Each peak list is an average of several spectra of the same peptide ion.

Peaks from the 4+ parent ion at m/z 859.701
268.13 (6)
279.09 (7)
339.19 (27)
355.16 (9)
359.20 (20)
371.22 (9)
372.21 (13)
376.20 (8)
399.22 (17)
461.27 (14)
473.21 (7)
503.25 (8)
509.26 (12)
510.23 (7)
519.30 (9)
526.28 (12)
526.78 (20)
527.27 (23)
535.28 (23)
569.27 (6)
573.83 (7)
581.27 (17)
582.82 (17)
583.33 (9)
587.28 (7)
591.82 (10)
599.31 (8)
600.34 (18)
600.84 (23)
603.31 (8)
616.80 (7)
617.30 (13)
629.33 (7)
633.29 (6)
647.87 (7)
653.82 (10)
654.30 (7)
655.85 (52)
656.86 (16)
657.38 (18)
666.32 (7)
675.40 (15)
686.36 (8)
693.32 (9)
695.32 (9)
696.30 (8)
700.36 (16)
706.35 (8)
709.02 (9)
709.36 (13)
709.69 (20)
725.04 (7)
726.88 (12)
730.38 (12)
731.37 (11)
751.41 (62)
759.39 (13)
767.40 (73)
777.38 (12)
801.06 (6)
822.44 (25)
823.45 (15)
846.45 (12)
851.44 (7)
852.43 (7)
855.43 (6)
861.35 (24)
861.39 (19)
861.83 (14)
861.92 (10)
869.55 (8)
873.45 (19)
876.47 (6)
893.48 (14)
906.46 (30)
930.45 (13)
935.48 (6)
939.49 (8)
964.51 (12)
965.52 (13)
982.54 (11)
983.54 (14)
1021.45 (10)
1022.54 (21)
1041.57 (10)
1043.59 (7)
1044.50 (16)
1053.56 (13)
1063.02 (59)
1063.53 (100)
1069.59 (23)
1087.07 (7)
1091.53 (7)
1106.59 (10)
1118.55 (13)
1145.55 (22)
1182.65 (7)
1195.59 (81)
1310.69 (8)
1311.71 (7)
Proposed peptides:
1. APTPRPPPPASLQ(deam)PESPGVFFSAAAAAAPLGTAHR, probability 90%
PTMs: deamidation on Q13 | Molecular formula: C156H239N43O45 | Order taken from the database: A1-P7, P8-A10, P14-S16, P17-V19, F21-A23, P29-R35
Assigned peaks:
339.19 → APLG internal
359.20 → b7++
376.20 → y7++
399.22 → b8-NH3++
526.28 → b11-H2O++
535.28 → b11++
582.82 → b12-H2O++
591.82 → b12++
603.31 → b6-NH3+
700.36 → b7-NH3+
706.35 → y15++
709.02 → y22+++
709.36 → y22+++ isotope
709.69 → y22+++ 2nd isotope
751.41 → y7+
822.44 → y8+
823.45 → y8+ isotope
852.43 → b17-H2O++
855.43 → precursor-NH3++++
876.47 → y9-NH3+
893.48 → y9+
906.46 → y19++
930.45 → b19-H2O++
939.49 → b19++
964.51 → y10+
965.52 → b10-NH3+
982.54 → b10+
983.54 → b10+ isotope
1063.02 → y22++
1063.53 → y22++ isotope
1106.59 → y12+
1118.55 → y23-H2O++
1182.65 → b12+

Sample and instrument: The sample originates from Zea mays. Fragmentation: CID.